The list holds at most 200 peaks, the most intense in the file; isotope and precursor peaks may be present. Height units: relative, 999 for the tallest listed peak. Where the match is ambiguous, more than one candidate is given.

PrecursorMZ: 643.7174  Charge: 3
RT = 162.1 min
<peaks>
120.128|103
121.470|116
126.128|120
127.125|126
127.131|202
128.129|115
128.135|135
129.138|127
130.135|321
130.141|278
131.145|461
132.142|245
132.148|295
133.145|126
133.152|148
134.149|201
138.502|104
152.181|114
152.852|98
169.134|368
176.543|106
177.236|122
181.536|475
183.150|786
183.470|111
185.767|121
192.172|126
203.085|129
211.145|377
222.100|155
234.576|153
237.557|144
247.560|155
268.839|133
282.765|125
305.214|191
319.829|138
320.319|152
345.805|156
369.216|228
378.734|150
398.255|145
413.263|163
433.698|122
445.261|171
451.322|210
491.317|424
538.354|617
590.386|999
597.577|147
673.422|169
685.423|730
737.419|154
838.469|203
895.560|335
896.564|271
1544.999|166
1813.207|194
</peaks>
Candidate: [TMTpro]-SVVM[Oxidation]TPVPLFSK[TMTpro], very high, 99%
Modifications: a TMTpro tag on the N-terminus, oxidation on M4 and a TMTpro tag on K12
Calculated monoisotopic mass: 1928.1302 Da
Mass error: +0.1 ppm
Intensity explained: 54%
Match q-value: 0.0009
Order taken from the database: S1-V2, P6-V7, P8-L9
Matched peaks: tag reporter = 126.128, tag reporter = 127.125, tag reporter = 127.131, tag reporter = 128.129, tag reporter = 128.135, tag reporter = 129.138, tag reporter = 130.135, tag reporter = 130.141, tag reporter = 131.145, tag reporter = 132.142, tag reporter = 132.148, tag reporter = 133.145, tag reporter = 133.152, tag reporter = 134.149, intact tag = 305.214, y1 = 451.322, b2 = 491.317, y2 = 538.354, b3 = 590.386, b4-CH4SO = 673.422, y3 = 685.423, b4 = 737.419, b5 = 838.469, y5 = 895.560, y5 iso1 = 896.564

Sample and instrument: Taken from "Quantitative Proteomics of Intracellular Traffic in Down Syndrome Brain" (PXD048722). The biological material was derived from Mus musculus. The proteins underwent trypsin digestion. These spectra were measured on Orbitrap Fusion.